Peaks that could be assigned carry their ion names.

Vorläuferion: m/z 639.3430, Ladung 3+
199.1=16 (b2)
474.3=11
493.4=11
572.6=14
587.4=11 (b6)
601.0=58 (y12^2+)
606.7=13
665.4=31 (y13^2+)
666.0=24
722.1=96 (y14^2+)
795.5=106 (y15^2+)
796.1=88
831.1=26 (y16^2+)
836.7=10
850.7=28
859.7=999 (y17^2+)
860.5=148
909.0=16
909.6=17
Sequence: VVGAFLEGGTPDENKAIAK
Posterior probability: 99%
Mods: none
Elemental formula: C85H138N22O28
Precursor error: +1.1 ppm
Backbone bonds with an ion: 6 of 18
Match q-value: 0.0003
Residues the ladder does not order: G8-K19

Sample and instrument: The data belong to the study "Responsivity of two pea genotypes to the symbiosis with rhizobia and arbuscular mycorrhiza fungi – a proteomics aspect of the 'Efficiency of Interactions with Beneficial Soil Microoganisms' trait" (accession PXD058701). Derived from Lathyrus oleraceus. The sample was digested using trypsin. Precursors were fragmented using CID; instrument: LTQ Orbitrap. Expect fragment mass errors of up to 0.5 m/z.